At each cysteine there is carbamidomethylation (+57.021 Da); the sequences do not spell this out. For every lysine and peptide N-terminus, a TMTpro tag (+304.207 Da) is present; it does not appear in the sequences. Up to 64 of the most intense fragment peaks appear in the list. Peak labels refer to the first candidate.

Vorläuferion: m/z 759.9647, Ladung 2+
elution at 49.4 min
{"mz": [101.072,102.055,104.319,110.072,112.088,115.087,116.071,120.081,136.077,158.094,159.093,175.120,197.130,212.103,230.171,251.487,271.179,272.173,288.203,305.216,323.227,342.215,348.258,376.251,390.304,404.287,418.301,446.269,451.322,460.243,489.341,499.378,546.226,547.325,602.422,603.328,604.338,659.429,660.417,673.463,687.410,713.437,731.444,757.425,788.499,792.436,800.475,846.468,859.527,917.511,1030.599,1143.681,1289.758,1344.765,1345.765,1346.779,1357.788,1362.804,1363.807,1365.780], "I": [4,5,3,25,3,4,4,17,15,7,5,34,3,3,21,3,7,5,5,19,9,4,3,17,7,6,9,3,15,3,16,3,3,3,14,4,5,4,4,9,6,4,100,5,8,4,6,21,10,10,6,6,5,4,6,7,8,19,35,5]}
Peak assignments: 175.12 = y1 +R | 288.20 = y2 +L | 917.51 = y7 | 1030.60 = y8 +L | 1143.68 = y9 +L | 376.25 = b1 +A | 489.34 = b2 +L | 602.42 = b3 +L | 788.50 = b4 +W | 859.53 = b5 +A | 158.09 = y1-NH3 | 271.18 = y2-NH3 | 348.26 = a1 | 112.09 = Imm-R-NH3 | 159.09 = Imm-W | 305.22 = whole tag
Candidate peptides:
  ALLWAICVLR, 0.99
Modifications: only the fixed ones | Monoisotopic mass: 1517.9077 Da | Matched intensity: 28% | Backbone bonds with an ion: 7 of 9 | Taxon: Mus musculus | Precursor neutral mass: 1517.915 Da | Order taken from the database: I6-V8

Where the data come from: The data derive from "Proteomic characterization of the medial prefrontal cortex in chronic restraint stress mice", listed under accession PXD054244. The biological source of the sample is Mus musculus. Sample details: material: medial prefrontal cortex. Protein cleavage by trypsin. These spectra were measured on Orbitrap Fusion Lumos.